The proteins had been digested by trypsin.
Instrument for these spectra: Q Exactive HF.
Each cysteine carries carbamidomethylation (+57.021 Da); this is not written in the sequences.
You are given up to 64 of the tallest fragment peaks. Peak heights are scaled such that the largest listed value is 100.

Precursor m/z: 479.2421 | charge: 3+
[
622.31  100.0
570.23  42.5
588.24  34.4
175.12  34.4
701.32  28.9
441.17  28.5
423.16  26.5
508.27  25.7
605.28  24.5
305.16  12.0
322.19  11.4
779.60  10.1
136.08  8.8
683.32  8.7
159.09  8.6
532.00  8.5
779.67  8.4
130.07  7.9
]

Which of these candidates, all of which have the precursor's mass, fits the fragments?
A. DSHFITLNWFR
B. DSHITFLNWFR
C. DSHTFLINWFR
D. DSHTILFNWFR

It's C: DSHTFLINWFR. Number of matched b and y ions: 5 for A, 5 for B, 7 for C and 5 for D.

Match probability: 0.99
Explained peaks: y1 (175.12); y2 (322.19); y3 (508.27); y4 (622.31); b4 (441.17); b5 (588.24); b6 (701.32); y2-NH3 (305.16); y4-NH3 (605.28); b4-H2O (423.16); b5-H2O (570.23); b6-H2O (683.32); imm. W (159.09)